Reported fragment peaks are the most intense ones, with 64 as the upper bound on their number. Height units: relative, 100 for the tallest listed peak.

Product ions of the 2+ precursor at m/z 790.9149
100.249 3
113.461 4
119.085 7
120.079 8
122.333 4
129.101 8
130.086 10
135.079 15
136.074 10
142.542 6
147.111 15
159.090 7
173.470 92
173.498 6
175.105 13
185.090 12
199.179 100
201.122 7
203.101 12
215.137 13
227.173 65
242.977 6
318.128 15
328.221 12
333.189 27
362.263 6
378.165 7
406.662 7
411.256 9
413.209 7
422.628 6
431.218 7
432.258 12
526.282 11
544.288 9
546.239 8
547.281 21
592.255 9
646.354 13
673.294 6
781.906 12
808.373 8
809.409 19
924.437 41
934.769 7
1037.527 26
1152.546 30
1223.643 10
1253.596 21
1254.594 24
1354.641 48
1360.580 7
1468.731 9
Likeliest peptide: ILTTDIDYVDVWK (very high, 99%)
Modifications: none
Elemental formula: C74H113N15O23
Precursor error: +1.2 ppm
Matched intensity: 71%
Backbone bonds with an ion: 11 of 12
Matched peaks:
147.111 → y1
333.189 → y2
432.258 → y3
547.281 → y4
646.354 → y5
809.409 → y6
924.437 → y7
1037.527 → y8
1152.546 → y9
1253.596 → y10
1354.641 → y11
227.173 → b2
328.221 → b3
544.288 → b5
129.101 → y1-18
130.086 → y1-17
411.256 → b4-18
526.282 → b5-18
199.179 → a2
781.906 → prec-18^2+
175.105 → internal TT-28
185.090 → internal TT-18
203.101 → internal TT
215.137 → internal LT
318.128 → internal TTD
378.165 → internal DYV
136.074 → Imm-Y
159.090 → Imm-W
1254.594 → y10 iso1

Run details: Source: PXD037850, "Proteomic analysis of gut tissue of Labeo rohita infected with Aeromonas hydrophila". Material from Labeo rohita was analysed. Sample details: material: intestine tissue; treatment: vehicle (PBS injection); time: 48 hours post infection. Peptides were generated by digestion with trypsin. Tandem mass spectra were obtained on Orbitrap Fusion by means of HCD fragmentation.